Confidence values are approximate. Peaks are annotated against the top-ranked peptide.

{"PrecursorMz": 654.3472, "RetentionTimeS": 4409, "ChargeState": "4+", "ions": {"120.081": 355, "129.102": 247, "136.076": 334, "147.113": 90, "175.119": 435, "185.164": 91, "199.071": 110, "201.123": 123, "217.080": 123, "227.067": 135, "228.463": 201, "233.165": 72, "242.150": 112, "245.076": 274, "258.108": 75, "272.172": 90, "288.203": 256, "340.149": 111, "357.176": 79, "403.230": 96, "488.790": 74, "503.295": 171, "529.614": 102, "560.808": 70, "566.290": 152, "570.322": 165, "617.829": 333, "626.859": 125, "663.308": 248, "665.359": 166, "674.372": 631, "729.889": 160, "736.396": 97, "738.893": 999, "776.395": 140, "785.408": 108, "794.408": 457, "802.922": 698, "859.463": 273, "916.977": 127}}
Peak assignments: 175.119 [y1], 288.203 [y2], 403.230 [y3], 663.308 [y5], 776.395 [y6], 488.790 [b9²⁺], 570.322 [b10²⁺], 626.859 [b11²⁺], 136.076 [immonium Y]
Possible identities:
1. RKPAPAQLNYLLTDEQIMEDLR (prob. 0.90)
Chemical formula: C114H188N32O36S; Calculated mass: 2613.3585 Da; Error: +0.5 ppm; Intensity explained: 22%; Bond coverage: 8 of 21; Precursor neutral mass: 2613.360 Da; Order not fixed by the main ion series: R1-N9, L12-Q16, M18-E19

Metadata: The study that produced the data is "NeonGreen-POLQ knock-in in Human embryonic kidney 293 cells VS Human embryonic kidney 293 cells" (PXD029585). Derived from Homo sapiens. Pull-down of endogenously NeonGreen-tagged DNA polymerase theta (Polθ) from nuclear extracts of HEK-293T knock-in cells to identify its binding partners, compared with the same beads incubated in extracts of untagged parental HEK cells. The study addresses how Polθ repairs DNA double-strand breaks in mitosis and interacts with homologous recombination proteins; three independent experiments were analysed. Sample details: strain: HEK-293T; material: nuclear extract; extract: mNeonGreen-Trap immunoprecipitation. The proteins had been digested by trypsin. Mass spectrometer: Orbitrap Exploris 480. Fragmentation method: HCD.